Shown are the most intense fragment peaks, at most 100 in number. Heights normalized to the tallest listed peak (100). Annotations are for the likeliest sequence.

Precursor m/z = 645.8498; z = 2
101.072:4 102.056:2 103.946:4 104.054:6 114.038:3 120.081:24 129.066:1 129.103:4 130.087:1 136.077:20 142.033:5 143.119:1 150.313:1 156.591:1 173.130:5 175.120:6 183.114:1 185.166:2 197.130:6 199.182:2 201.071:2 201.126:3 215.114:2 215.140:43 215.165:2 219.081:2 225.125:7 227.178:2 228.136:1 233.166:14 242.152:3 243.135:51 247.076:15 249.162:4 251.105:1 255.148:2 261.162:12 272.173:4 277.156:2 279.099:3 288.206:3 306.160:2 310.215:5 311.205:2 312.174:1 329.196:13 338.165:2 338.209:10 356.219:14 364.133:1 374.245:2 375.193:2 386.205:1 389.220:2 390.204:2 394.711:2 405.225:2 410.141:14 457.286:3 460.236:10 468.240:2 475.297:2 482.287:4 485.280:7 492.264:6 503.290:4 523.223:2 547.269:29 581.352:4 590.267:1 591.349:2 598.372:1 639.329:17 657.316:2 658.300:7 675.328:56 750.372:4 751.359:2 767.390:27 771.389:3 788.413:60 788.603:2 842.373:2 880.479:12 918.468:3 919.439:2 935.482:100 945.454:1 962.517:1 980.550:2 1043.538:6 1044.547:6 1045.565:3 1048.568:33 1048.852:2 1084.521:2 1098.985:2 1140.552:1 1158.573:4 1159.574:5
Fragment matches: {"y1": 175.120, "y2": 272.173, "y3": 329.196, "y4": 460.236, "y5": 547.269, "y6": 675.328, "y6++": 338.165, "y7": 788.413, "y7++": 394.711, "y8": 935.482, "y8++": 468.240, "y9": 1048.568, "b2": 243.135, "b3": 356.219, "b4": 503.290, "y2-NH3": 255.148, "y6-H2O": 657.316, "y6-NH3": 658.300, "y7-NH3": 771.389, "b2-H2O": 225.125, "b3-H2O": 338.209, "b4-H2O": 485.280, "a1": 102.056, "a2": 215.140, "a4": 475.297, "int(LI-CO)": 199.182, "int(SM-H2O)": 201.071, "int(SM)": 219.081, "int(LI)": 227.178, "int(IF-CO)": 233.166, "int(LQ)": 242.152, "int(IF)": 261.162, "int(LIF)": 374.245, "int(FLQ)": 389.220, "imm Q": 101.072, "imm M": 104.054, "imm F": 120.081}
Putative peptide: ELIFLQSMGPR
Confidence in the match: very high
Lower-ranked matches: none in contention
Chemical formula: C58H95N15O16S; Calculated monoisotopic mass: 1289.6802 Da; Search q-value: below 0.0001; Protein: Phenylacetate--CoA ligase family protein (C3Y92_07680, A0A4P6HKR7); Residues: 74-84; Precursor neutral mass: 1289.685 Da
Apparently also in the isolation window: MDYLQFSVMR, charge 2, m/z 645.31; its peaks: b2 247.076, y2 306.160, b3 410.141, y4 492.264, b4 523.223, y5 639.329, y6 767.390, y7 880.479, y8 1043.538, y9 1158.573

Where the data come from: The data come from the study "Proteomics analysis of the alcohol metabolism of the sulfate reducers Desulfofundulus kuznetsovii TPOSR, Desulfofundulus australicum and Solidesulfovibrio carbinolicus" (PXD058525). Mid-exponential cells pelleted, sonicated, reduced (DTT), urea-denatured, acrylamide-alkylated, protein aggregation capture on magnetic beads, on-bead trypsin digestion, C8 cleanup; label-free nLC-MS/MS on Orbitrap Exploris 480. Sample conditions: material: cells; genotype: wild type; treatment: electron donor: methanol; dose: 20 mM; medium: sulfate basal medium with cobalt and vitamin B12; time: mid-exponential phase. The proteins were cleaved with trypsin. The mass spectrometer used was Orbitrap Exploris 480, with HCD as the fragmentation method.